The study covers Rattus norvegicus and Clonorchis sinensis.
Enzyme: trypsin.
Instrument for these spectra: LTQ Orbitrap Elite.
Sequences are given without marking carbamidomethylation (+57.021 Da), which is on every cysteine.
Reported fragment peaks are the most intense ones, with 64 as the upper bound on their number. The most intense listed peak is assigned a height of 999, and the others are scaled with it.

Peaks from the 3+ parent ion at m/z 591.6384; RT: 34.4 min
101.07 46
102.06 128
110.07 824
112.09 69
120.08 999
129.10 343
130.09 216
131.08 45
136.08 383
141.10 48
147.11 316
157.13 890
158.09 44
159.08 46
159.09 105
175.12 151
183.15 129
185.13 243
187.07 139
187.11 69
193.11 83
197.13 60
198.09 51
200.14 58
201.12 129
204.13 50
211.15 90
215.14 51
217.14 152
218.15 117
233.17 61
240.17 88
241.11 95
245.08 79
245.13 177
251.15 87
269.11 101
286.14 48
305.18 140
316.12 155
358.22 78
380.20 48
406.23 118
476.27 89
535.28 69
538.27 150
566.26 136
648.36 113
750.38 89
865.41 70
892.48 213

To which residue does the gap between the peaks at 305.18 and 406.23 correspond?
Gap 101.05: threonine (T), residue mass 101.05.

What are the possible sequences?
ALADELHMPFLETSAK - 0.99

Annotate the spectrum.
immonium F: 120.08
a2: 157.13
immonium H: 110.07
y1-H2O: 129.10
y1: 147.11
b2: 185.13
y1-NH3: 130.09
y8: 892.48
internal-PF: 245.13
internal-ADE: 316.12
internal-PF-CO: 217.14
y3: 305.18
internal-AD: 187.07
y2-NH3: 201.12
immonium E: 102.06
y4: 406.23
y2: 218.15
y6: 648.36
internal-HM: 269.11
internal-HM-CO: 241.11
b7: 750.38
internal-LH: 251.15
internal-DE: 245.08
internal-PFL: 358.22
y5: 535.28
y2-H2O: 200.14
internal-SA: 159.08
internal-SA-CO: 131.08

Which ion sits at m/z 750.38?
Ion b7 is the peak at m/z 750.38: the first 7 residues (ALADELH), charge 1+.

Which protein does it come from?
Ras- protein ORAB-1 (CSKR_100387, A0A8T1MJF1, Clonorchis sinensis), residues 138 to 153; the same sequence is also encoded elsewhere (other genes: 1).